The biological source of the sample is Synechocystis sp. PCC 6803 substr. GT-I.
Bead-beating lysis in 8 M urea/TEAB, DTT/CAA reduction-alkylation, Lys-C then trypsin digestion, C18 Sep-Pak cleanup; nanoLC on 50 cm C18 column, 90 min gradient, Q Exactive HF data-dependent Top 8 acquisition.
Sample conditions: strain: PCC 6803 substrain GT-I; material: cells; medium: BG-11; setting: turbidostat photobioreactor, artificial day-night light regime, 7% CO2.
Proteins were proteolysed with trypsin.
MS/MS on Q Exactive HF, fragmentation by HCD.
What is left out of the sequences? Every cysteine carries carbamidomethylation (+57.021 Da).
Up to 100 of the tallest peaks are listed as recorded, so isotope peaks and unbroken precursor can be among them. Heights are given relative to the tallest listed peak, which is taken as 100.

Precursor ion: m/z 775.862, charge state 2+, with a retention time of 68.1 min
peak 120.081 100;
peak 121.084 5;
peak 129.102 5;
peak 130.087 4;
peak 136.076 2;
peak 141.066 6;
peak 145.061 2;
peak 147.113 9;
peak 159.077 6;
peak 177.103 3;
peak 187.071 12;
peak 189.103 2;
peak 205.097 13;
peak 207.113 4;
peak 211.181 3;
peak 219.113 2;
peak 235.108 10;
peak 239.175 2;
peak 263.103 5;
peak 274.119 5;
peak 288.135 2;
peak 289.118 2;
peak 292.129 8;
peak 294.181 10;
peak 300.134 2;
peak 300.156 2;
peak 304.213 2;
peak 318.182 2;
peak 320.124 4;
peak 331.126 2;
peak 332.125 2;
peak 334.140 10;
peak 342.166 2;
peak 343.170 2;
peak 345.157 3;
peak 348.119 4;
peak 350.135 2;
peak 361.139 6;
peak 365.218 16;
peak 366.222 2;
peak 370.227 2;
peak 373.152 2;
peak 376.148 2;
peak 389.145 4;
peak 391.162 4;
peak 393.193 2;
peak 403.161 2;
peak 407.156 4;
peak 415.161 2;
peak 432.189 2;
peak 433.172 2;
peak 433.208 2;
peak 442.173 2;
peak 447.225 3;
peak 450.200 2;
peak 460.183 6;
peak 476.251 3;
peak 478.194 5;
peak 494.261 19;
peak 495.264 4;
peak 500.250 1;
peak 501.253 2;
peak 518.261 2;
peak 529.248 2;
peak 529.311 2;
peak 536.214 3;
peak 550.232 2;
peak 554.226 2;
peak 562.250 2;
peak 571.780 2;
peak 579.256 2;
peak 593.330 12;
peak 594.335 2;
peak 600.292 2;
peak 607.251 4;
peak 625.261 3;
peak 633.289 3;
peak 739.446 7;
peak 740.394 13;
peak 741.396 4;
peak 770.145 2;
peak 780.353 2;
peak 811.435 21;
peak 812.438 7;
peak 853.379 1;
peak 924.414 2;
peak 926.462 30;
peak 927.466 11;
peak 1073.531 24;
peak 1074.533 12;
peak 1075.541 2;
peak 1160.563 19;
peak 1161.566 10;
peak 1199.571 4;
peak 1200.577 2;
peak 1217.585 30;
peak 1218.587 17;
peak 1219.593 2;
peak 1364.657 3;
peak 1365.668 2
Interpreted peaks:
120.081: F immonium
1217.585: y11
926.462: y8
1073.531: y9
811.435: y7
494.261: y4
1160.563: y10
1218.587: y11+i
365.218: y3
740.394: y6
205.097: FG internal
593.330: y5
1074.533: y9+i
187.071: b2
927.466: y8+i
1161.566: y10+i
334.140: b3
294.181: y2
235.108: SF internal
147.113: y1
292.129: FGS internal
812.438: y7+i
159.077: a2
460.183: b5-H2O
274.119: FGS-H2O internal
121.084: F immonium+i
129.102: y1-H2O
263.103: DF internal
478.194: b5
741.396: y6+i
320.124: DFG internal
391.162: b4
607.251: b6-H2O
1199.571: y11-H2O
207.113: SF-CO internal
495.264: y4+i
407.156: DFGS internal
130.087: y1-NH3
177.103: FG-CO internal
476.251: y4-H2O
1364.657: y12
625.261: b6
447.225: AFVE internal
594.335: y5+i
1219.593: y11+2i
571.780: y10-H2O^2
373.152: b4-H2O
366.222: y3+i
300.156: VEA internal
350.135: SFD internal
1365.668: y12+i
1200.577: y11-H2O+i
600.292: y11-H2O^2
332.125: SFD-H2O internal
450.200: a5
1075.541: y9+2i
219.113: AF internal
145.061: GS internal
433.208: DAFV internal
318.182: AFV internal
Top hit: ADFGSFDAFVEAFK
How sure: 99%
Elemental formula: C74H99N15O22
Monoisotopic mass: 1549.7089 Da
Protein's organism: Synechocystis sp.
Neutral mass: 1549.709 Da
Order taken from the database: A1-D2